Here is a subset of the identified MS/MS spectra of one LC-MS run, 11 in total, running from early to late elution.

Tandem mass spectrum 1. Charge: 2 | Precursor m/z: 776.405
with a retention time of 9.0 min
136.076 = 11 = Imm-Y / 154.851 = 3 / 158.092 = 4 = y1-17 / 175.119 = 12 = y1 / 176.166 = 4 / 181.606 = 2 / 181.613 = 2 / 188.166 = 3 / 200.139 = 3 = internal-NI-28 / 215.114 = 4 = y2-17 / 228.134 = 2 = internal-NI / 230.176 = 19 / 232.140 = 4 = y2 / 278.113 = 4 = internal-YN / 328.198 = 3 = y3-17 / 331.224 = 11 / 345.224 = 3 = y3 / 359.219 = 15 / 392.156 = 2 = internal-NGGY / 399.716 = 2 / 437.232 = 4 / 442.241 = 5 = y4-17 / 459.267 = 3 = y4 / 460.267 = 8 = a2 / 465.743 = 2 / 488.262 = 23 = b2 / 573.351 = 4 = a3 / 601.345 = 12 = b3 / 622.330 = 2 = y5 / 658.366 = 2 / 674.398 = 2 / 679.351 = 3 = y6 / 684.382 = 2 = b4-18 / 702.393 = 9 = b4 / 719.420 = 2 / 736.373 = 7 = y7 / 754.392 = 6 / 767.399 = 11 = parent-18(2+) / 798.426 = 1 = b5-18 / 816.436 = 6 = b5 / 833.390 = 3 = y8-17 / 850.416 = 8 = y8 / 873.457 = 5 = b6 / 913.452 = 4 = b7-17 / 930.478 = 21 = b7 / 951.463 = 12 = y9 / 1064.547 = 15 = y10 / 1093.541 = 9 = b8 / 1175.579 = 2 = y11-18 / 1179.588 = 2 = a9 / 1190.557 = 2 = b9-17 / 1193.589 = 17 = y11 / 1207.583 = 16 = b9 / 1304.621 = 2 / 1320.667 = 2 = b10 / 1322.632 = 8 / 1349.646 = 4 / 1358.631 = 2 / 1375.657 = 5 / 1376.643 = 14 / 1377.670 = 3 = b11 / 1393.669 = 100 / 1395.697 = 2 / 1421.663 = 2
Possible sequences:
1. (tmt)-EELTNGGYNIGR (99%)
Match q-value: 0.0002 | Observed mass: 1550.795 Da | Order not fixed by the main ion series: none

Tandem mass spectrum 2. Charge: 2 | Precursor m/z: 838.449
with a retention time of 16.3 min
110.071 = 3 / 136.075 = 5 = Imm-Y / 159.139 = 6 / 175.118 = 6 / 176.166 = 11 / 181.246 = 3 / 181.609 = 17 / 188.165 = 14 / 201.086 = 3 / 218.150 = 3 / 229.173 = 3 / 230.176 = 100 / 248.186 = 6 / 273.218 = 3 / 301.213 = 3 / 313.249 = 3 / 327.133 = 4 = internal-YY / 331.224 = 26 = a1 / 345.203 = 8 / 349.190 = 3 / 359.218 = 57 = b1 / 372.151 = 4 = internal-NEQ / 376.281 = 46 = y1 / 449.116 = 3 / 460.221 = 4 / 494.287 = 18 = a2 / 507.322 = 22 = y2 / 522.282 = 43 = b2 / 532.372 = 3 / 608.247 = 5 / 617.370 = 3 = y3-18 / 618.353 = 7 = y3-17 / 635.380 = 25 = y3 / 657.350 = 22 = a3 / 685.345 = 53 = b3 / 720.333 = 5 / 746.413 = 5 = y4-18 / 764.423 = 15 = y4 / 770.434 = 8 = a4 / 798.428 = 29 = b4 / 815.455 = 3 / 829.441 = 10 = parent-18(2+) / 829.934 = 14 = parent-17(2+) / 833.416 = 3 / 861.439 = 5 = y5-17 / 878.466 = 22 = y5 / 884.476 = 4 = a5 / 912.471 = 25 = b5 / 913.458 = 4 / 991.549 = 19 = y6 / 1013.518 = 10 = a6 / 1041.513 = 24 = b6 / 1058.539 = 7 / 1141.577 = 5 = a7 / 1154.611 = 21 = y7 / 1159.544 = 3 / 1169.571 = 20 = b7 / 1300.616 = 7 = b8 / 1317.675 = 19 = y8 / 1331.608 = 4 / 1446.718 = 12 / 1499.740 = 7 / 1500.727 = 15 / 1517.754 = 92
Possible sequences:
1. (tmt)-EYYLNEQMK(tmt) (99%)
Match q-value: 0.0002 | Observed mass: 1674.883 Da | Order not fixed by the main ion series: none

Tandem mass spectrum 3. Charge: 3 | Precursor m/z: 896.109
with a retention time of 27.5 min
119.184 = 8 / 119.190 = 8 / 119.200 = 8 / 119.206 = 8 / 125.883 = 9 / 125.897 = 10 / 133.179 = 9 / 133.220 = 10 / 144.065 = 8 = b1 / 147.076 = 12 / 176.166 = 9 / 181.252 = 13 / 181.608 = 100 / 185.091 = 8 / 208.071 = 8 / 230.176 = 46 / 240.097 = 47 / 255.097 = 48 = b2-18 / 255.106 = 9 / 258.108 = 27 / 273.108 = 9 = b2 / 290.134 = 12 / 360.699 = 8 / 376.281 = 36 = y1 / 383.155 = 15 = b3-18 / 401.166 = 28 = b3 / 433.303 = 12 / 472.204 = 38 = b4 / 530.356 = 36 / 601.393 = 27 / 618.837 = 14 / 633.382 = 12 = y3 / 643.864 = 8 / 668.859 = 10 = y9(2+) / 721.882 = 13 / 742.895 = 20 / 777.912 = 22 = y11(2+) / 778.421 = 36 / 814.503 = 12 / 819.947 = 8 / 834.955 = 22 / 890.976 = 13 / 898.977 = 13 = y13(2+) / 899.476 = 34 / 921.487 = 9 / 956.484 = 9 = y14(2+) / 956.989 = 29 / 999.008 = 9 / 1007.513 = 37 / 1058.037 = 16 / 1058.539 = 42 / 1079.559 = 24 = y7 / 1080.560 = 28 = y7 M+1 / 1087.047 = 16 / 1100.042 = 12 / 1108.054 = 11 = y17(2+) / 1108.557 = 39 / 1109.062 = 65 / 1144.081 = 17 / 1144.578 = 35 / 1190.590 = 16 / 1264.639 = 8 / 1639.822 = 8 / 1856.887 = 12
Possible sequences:
1. (ac)-TEQATTTDELAFTRPYGEQEK(tmt) (99%)
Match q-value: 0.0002 | Observed mass: 2685.305 Da | Order not fixed by the main ion series: E9-L10, A11-F12, T13-R14, P15-E18, Q19-E20

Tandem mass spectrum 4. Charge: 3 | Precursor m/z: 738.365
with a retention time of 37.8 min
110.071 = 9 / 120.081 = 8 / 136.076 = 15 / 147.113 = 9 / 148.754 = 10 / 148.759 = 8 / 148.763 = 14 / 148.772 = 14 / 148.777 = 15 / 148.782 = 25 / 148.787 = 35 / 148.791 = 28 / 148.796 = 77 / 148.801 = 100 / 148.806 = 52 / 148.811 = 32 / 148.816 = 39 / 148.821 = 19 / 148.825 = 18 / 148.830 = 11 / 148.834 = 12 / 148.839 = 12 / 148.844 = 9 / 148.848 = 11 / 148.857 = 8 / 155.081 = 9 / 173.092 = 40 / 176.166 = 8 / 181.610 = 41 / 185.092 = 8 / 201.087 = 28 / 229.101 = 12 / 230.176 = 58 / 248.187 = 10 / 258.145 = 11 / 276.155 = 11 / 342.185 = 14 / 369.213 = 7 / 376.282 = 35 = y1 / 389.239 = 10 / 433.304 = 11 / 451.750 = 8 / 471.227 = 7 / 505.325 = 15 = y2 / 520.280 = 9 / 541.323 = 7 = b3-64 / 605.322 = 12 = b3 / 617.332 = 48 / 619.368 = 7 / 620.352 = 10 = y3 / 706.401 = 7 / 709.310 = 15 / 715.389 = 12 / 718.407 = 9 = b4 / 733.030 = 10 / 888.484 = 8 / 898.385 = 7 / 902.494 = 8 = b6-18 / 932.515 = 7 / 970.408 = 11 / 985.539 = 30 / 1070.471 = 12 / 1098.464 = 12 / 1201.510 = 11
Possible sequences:
1. (tmt)-LM(ox)DLTTLNDDDTDEK(tmt) (90%)
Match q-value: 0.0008 | Observed mass: 2212.073 Da | Order not fixed by the main ion series: L1-D3, T5-T12

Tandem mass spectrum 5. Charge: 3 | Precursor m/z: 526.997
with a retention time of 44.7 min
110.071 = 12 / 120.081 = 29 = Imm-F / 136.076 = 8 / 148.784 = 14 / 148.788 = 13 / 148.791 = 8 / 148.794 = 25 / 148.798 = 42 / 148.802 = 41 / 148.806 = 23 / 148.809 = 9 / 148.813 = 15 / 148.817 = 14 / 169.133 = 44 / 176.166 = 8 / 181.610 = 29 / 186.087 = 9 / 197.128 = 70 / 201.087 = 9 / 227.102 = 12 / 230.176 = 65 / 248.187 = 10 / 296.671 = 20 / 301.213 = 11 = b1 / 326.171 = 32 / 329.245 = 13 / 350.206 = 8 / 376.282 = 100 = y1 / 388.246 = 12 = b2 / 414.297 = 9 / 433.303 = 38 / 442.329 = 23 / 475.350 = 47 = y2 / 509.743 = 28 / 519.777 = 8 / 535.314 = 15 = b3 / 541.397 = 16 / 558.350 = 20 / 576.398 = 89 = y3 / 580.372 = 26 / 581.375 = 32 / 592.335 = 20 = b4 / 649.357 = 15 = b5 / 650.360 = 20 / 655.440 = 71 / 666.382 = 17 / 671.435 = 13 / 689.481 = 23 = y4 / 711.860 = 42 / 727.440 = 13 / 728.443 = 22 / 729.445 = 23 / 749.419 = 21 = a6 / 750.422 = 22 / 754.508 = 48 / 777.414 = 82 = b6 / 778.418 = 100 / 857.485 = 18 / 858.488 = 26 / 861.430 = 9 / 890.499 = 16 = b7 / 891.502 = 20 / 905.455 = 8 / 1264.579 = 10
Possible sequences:
1. (tmt)-ASFGGQIITVK(tmt) (99%)
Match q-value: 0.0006 | Observed mass: 1577.969 Da | Order not fixed by the main ion series: none

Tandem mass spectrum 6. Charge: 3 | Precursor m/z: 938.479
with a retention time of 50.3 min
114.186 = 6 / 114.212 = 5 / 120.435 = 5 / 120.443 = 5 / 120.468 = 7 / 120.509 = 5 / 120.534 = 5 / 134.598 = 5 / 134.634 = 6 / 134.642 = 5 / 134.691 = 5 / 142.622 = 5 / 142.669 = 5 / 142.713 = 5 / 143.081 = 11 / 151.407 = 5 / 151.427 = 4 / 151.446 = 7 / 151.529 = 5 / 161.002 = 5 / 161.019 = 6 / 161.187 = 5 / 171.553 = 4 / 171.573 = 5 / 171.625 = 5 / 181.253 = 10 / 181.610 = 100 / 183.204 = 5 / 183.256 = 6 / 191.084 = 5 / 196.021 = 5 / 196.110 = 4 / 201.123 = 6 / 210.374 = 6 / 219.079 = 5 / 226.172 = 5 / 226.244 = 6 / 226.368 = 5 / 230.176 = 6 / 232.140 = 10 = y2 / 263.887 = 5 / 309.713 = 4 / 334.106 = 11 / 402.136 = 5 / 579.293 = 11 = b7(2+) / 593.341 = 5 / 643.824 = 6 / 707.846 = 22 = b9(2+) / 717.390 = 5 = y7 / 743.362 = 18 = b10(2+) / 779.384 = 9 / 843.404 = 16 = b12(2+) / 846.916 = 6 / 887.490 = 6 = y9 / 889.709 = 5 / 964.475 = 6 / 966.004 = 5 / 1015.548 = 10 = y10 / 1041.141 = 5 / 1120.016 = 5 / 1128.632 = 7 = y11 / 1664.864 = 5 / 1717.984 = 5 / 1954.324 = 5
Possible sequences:
1. (tmt)-ERQEQQEQEAAELQAVTAIAEGR (90%)
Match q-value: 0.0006 | Observed mass: 2812.415 Da | Order not fixed by the main ion series: E1-E7, Q8-E9, A11-E12, A15-V16, T17-E21, G22-R23

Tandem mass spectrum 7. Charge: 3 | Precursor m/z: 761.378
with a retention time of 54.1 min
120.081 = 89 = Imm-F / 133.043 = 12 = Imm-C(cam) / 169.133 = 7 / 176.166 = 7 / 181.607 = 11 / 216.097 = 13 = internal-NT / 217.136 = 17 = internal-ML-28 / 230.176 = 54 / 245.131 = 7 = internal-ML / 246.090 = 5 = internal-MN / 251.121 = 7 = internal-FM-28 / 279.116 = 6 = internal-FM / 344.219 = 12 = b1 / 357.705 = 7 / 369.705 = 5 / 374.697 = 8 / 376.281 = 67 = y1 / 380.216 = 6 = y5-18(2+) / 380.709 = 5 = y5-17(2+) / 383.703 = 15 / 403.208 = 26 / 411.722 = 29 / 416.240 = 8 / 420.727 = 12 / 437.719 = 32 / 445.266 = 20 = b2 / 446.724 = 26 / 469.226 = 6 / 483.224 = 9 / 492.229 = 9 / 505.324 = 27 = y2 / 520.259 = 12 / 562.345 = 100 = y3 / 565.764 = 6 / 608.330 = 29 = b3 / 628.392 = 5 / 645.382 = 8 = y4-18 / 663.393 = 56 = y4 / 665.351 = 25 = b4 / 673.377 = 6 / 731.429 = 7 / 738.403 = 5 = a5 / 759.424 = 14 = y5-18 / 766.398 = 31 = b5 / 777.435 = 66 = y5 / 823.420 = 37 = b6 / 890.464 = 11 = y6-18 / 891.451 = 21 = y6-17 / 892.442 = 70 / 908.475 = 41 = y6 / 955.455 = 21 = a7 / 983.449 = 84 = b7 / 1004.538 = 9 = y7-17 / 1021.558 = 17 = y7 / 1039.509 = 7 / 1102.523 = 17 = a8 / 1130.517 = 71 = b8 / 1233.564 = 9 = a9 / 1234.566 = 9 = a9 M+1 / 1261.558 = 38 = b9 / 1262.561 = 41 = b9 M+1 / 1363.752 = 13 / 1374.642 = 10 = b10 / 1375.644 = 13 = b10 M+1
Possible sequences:
1. (tmt)-NTYGTGC(cam)FMLMNTGEK(tmt) (99%)
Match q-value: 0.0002 | Observed mass: 2281.112 Da | Order not fixed by the main ion series: none

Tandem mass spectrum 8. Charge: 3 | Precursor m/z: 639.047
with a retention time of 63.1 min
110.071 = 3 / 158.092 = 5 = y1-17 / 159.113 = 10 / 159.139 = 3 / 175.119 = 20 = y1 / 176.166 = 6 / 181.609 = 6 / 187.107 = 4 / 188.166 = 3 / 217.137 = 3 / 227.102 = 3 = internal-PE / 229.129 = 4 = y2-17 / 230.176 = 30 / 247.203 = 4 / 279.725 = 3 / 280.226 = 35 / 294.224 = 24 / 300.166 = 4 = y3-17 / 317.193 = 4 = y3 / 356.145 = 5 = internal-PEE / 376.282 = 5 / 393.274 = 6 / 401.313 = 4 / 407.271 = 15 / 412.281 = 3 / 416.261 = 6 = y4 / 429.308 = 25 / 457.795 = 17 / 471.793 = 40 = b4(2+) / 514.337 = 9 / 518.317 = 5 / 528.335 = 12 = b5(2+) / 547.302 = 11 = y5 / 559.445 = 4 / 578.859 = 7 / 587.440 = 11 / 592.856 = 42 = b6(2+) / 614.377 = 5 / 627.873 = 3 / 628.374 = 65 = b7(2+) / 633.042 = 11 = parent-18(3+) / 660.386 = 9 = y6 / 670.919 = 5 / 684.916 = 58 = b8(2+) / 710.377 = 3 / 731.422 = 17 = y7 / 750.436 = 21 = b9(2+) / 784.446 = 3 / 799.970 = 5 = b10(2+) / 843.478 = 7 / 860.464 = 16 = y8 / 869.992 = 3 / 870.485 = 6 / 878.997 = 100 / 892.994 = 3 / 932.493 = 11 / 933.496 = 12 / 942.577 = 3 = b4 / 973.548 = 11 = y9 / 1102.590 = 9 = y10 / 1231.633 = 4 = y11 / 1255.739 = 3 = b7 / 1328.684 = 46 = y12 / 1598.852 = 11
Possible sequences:
1. (tmt)-K(tmt)PEEIEALMVAAR (99%)
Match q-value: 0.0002 | Observed mass: 1914.119 Da | Order not fixed by the main ion series: none

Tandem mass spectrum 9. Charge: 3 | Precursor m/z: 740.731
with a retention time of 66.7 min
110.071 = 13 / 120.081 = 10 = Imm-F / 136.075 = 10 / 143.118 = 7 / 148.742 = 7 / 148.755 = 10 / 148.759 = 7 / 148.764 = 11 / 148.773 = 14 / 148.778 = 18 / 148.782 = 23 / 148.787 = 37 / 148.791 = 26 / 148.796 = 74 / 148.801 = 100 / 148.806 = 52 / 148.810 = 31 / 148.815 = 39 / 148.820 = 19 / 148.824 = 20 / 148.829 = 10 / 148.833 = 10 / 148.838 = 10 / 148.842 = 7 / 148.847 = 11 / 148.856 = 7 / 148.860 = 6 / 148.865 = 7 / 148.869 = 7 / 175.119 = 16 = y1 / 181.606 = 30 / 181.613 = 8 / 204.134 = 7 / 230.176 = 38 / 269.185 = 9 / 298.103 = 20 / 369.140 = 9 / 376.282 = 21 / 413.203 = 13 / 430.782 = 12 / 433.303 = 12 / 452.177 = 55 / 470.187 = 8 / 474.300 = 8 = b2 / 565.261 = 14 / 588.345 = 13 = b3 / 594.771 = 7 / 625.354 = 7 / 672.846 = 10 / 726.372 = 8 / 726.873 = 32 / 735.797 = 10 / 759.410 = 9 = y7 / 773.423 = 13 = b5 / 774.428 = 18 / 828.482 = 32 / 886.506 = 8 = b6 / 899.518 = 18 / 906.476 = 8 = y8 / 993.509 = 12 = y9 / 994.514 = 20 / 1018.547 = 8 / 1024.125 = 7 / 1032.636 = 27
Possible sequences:
1. (tmt)-MLNQGLQNVSFGQVNSVR (90%)
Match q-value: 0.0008 | Observed mass: 2219.171 Da | Order not fixed by the main ion series: M1-L2, Q4-G5, Q7-V9, G12-V17

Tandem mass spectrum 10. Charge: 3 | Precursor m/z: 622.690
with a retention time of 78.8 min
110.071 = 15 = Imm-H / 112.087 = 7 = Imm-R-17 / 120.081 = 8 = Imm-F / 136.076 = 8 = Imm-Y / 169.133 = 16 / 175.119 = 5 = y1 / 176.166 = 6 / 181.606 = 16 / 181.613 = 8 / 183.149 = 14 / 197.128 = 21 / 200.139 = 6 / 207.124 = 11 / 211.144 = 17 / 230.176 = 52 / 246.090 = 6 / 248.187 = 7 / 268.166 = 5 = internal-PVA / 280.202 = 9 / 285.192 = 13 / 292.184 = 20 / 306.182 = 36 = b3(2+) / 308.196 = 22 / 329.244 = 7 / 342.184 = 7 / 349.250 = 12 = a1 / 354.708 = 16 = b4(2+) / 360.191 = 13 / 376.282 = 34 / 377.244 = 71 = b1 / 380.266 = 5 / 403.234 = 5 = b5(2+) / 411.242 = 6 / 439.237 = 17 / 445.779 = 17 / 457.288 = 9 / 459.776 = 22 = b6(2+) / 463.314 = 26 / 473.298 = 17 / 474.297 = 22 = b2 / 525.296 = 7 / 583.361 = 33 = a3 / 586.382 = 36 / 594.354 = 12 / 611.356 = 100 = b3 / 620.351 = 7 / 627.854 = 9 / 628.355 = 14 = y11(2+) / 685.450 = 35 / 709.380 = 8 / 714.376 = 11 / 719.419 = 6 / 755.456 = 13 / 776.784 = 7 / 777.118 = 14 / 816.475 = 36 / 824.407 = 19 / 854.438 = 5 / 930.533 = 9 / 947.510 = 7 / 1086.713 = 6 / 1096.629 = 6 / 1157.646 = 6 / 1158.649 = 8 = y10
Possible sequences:
1. (tmt)-FPHPPLM(ox)PVYPVAR (95%)
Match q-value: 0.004 | Observed mass: 1865.048 Da | Order not fixed by the main ion series: M7-A13
Likely co-fragmented peptide: (tmt)-TAALVMNIDDMSK(tmt) [z=3] - y1 376.28, y2 463.31, b3 473.30, b4 586.38, y3 594.35, b5 685.45, y4 709.38, y5 824.41, b7 930.53

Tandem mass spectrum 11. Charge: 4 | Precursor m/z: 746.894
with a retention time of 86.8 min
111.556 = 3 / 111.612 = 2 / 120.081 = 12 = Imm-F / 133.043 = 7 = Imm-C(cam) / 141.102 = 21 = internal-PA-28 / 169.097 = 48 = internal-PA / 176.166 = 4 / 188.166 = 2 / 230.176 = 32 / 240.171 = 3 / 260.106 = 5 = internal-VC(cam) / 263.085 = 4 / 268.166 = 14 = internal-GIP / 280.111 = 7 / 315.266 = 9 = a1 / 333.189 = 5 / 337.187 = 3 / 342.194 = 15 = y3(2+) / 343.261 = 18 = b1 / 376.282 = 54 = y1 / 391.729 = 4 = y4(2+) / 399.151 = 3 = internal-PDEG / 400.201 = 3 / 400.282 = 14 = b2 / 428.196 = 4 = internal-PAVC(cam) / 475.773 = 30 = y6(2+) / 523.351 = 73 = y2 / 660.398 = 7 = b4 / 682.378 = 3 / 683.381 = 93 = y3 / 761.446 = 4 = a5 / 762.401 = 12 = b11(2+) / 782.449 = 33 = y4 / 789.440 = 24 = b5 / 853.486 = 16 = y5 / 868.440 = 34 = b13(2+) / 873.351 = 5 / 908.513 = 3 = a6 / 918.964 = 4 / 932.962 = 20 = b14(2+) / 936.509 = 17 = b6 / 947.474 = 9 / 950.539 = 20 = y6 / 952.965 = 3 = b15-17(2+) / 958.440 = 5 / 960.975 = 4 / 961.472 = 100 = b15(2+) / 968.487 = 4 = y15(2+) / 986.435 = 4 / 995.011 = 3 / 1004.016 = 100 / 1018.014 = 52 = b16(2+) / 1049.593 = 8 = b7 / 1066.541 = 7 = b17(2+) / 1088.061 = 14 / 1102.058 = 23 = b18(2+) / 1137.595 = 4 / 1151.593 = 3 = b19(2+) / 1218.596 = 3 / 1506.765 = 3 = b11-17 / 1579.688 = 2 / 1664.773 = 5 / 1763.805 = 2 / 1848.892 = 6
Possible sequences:
1. (tmt)-LGPYEFIC(cam)TGRPDEGIPAVC(cam)FK(tmt) (99%)
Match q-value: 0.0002 | Observed mass: 2983.547 Da | Order not fixed by the main ion series: P3-Y4, C8-R11, P12-D13

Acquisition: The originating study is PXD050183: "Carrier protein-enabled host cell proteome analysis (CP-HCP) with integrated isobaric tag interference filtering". The sample was taken from Escherichia coli. The study tests how a high-abundance recombinant protein (BSA) interferes with quantification of E. coli host cell proteins in TMT-multiplexed carrier-proteome experiments. It compares MS2 and MS3 (SPS with real-time search) acquisition methods and introduces an interference detection channel to flag co-isolation and co-fragmentation. Digestion enzyme: trypsin. Peptides were fragmented with HCD and the spectra were recorded on Orbitrap Fusion.